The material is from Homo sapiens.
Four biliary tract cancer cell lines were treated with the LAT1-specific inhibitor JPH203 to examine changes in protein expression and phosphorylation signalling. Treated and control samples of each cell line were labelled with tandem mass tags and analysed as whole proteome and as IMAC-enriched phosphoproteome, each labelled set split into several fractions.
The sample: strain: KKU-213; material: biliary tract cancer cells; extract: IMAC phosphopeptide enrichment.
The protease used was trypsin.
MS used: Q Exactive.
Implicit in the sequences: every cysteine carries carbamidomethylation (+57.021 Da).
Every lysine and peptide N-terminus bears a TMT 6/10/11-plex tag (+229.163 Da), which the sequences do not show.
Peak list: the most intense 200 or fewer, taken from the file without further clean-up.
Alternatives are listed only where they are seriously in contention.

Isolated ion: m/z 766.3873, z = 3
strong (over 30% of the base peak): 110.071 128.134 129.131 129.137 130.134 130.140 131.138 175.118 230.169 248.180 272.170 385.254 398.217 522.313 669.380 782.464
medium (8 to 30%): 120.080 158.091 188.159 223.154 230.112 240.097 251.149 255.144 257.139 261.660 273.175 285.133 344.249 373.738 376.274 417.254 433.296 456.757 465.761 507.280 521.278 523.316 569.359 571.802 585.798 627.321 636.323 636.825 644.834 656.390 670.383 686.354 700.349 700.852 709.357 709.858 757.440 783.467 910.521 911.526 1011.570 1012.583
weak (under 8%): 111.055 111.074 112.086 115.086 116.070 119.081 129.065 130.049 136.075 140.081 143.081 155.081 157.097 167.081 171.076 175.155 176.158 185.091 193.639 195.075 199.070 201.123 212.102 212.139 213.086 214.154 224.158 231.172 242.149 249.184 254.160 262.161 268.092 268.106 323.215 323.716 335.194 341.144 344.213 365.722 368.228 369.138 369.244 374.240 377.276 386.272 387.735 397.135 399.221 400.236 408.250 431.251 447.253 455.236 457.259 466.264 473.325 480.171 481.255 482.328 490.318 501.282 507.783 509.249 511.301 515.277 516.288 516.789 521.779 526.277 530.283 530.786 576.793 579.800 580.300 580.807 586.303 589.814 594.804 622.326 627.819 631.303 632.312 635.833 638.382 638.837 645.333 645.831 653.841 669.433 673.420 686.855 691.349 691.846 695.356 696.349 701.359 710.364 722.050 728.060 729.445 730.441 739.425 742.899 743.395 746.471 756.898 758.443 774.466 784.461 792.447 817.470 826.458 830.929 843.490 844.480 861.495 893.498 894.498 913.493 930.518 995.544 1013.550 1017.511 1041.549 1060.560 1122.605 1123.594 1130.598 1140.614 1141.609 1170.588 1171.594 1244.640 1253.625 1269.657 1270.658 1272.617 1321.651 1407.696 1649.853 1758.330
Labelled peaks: 175.118: y1 +R, 272.170: y2 +P, 385.254: y3 +I, 522.313: y4 +H, 261.660: y4 2+, 669.380: y5 +F, 335.194: y5 2+, 782.464: y6 +L, 910.521: y7 +Q, 1011.570: y8 +T, 1140.614: y9 +E, 1269.657: y10 +E, 386.272: b1 +R, 193.639: b1 2+, 673.420: b4 +LSS, 774.466: b5 +T, 387.735: b5 2+, 861.495: b6 +S, 431.251: b6 2+, 158.091: y1-NH3, 254.160: y2-H2O, 255.144: y2-NH3, 368.228: y3-NH3, 893.498: y7-NH3, 447.253: y7-NH3 2+, 1122.605: y9-H2O, 1123.594: y9-NH3, 482.328: b2-NH3, 569.359: b3-NH3, 656.390: b4-NH3, 757.440: b5-NH3, 843.490: b6-H2O, 930.518: b7-H3PO4, 465.761: b7-H3PO4 2+, 530.283: b8-H3PO4 2+, 594.804: b9-H3PO4 2+, 709.357: b11-H3PO4 2+, 746.471: a5, 201.123: int(LS), 212.102: int(TQ-H2O), 214.154: int(QL-CO), 223.154: int(HI-CO), 230.112: int(TQ), 242.149: int(QL), 251.149: int(HI), 257.139: int(FH-CO), 285.133: int(FH), 398.217: int(LFH), 511.301: int(LFHI), 526.277: int(QLFH), 110.071: immonium H, 112.086: immonium R-NH3, 120.080: immonium F, 230.169: tag ion, 128.134: reporter ion, 129.131: reporter ion, 129.137: reporter ion, 130.134: reporter ion, 130.140: reporter ion, 131.138: reporter ion, 111.074: immonium H 13C, 224.158: int(HI-CO) 13C, 231.172: tag ion 13C, 262.161: y4 2+ 13C, 273.175: y2 13C, 399.221: int(LFH) 13C, 466.264: b7-H3PO4 2+ 13C, 523.316: y4 13C, 530.786: b8-H3PO4 2+ 13C, 670.383: y5 13C, 709.858: b11-H3PO4 2+ 13C, 710.364: b11-H3PO4 2+ 13C2, 758.443: b5-NH3 13C, 783.467: y6 13C, 894.498: y7-NH3 13C, 911.526: y7 13C, 1141.609: y9 13C, 1270.658: y10 13C
Possible identities:
- RLSSTSS(+79.97)EETQLFHIPR (60%)
- RLSSTS(+79.97)SEETQLFHIPR (40%)
The site of the modification is ambiguous.
Protein match: Prominin-2 (PROM2, Q8N271) | Taxon: Homo sapiens | Precursor neutral mass: 2296.140 Da